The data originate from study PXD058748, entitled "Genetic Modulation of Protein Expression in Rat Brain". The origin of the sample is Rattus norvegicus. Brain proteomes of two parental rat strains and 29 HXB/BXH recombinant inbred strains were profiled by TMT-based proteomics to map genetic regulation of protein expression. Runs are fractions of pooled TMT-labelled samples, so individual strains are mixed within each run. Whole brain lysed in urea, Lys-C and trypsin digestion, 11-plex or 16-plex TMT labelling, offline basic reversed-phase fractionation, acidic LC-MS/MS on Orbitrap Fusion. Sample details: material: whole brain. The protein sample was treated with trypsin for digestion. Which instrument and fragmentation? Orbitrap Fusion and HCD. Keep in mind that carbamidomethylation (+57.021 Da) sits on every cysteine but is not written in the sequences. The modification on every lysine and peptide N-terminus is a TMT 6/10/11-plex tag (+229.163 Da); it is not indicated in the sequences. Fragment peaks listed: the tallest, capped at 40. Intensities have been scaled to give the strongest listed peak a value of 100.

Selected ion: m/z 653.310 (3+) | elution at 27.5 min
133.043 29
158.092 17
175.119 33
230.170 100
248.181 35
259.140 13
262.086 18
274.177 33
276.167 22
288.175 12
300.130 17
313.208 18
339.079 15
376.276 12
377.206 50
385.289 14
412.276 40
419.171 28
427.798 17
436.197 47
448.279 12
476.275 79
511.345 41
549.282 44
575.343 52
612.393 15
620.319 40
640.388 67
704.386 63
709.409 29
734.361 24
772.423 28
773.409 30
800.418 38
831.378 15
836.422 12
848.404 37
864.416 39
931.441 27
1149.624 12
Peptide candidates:
1) M[+15.9949]VVECVM[+15.9949]NNAICTR (confidence 99%)
Mods: oxidation on M1 and oxidation on M7 | Formula: C75[13C]4H137N22[15N]O26S4 | Matched intensity: 79% | Cleavages seen: 12 of 13 | From protein: Fatty acid-binding protein 5 (Fabp5, P55053) | Taxon: Rattus norvegicus | Observed mass: 1956.908 Da | Residues whose order the peaks leave open: V6-M7
Explained peaks: imm. C(cam) (133.04); y1-NH3+ (158.09); y1+ (175.12); cleaved tag (230.17); y2-NH3+ (259.14); M[+15.9949]N internal (262.09); y2+ (276.17); NNA internal (300.13); b1+ (377.21); b2-CH4SO+ (412.28); y3-NH3+ (419.17); y3+ (436.20); a2+ (448.28); b2+ (476.28); b3-CH4SO+ (511.35); y4+ (549.28); b3+ (575.34); y5+ (620.32); b4-CH4SO+ (640.39); b4+ (704.39); y6+ (734.36); b5-CH4SO+ (800.42); y7-NH3+ (831.38); a5+ (836.42); y7+ (848.40); b5+ (864.42); y8-CH4SO+ (931.44)